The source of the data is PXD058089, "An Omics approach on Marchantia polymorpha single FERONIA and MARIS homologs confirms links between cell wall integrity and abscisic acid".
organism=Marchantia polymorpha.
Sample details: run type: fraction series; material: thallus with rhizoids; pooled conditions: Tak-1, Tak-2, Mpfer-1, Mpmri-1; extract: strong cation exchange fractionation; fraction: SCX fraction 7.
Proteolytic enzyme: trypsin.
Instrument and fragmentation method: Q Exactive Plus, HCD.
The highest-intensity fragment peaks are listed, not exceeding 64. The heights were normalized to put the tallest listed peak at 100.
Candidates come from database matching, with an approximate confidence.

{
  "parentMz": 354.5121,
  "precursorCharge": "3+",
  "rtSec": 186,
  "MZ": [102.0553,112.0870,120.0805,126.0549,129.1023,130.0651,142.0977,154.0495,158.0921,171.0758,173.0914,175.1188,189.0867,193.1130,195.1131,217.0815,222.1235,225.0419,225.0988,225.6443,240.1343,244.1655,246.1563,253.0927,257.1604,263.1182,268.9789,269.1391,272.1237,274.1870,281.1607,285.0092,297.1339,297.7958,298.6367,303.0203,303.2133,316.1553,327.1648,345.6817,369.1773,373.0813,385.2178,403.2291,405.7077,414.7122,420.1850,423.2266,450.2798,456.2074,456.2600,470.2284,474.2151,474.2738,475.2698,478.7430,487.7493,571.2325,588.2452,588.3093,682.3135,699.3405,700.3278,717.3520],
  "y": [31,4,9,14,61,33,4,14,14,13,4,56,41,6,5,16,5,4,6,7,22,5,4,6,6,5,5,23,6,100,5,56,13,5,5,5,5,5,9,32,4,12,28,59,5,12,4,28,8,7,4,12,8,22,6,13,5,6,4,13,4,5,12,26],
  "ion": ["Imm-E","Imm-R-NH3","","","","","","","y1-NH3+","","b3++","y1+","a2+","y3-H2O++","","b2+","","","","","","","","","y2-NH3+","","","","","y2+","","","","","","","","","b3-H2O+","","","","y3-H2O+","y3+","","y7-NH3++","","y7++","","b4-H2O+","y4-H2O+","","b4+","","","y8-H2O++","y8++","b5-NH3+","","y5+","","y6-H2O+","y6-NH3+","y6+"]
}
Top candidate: SEKENAEVR
Match confidence: 99%
PTMs: none | Mass error: -0.4 ppm | Explained intensity: 53% | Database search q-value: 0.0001 | Order taken from the database: N5-A6